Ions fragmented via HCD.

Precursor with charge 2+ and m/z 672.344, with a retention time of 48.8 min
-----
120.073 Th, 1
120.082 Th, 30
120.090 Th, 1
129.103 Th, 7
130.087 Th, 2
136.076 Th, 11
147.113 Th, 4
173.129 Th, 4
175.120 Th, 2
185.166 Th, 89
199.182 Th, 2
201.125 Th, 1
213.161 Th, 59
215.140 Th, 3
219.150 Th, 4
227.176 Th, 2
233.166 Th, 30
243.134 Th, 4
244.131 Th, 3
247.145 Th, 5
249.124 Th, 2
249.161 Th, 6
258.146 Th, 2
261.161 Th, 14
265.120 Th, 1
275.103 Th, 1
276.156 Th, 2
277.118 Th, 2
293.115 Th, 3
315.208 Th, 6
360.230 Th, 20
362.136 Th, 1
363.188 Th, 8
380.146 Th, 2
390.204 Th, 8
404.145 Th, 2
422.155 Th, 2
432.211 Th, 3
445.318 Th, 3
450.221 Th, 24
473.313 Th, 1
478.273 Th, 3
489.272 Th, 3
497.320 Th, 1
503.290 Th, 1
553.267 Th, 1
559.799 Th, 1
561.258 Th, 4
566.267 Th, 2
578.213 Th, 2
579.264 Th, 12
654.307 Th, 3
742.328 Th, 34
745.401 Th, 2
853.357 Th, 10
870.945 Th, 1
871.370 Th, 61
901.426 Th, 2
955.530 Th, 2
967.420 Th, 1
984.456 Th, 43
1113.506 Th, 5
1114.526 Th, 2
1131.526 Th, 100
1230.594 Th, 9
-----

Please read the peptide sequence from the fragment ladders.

The precursor at m/z 672.344, charge 2+, has a neutral mass of 1342.673 Da.

y series, C-terminal end first, starting from the mass of water plus a proton (19.018):
y1 147.113: +128.095 = K
y2 276.156: +129.043 = E
y3 363.188: +87.032 = S
y4 450.221: +87.033 = S
y5 579.264: +129.043 = E
y6 742.328: +163.064 = Y
y7 871.370: +129.042 = E
y8 984.456: +113.086 = L/I
y9 1131.526: +147.070 = F
y10 1230.594: +99.068 = V
The gap from the last y ion to the whole peptide (MH+) is 113.09, which corresponds to L/I

The b series is read from the N-terminus and starts from a proton (1.007):
b2 213.161: +212.154 = a gap, perhaps L/I + V
b3 360.230: +147.069 = F
b4 473.313: +113.083 = L/I

The peptide that matches is IVFLEYESSEK, with a calculated mass of 1342.666 Da. These steps cannot tell L from I.

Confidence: almost certain
Identified fragments:
147.113  y1
276.156  y2
363.188  y3
450.221  y4
579.264  y5
742.328  y6
871.370  y7
984.456  y8
1131.526  y9
566.267  y9^2
1230.594  y10
213.161  b2
360.230  b3
473.313  b4
129.103  y1-H2O
130.087  y1-NH3
258.146  y2-H2O
432.211  y4-H2O
561.258  y5-H2O
853.357  y7-H2O
967.420  y8-NH3
1113.506  y9-H2O
185.166  a2
445.318  a4
215.140  internal-LE-CO
219.150  internal-VF-CO
233.166  internal-FL-CO
243.134  internal-LE
247.145  internal-VF
261.161  internal-FL
265.120  internal-EY-CO
275.103  internal-EY-H2O
293.115  internal-EY
362.136  internal-YES-H2O
380.146  internal-YES
390.204  internal-FLE
404.145  internal-EYE-H2O
422.155  internal-EYE
489.272  internal-VFLE
553.267  internal-FLEY
120.082  Imm-F
136.076  Imm-Y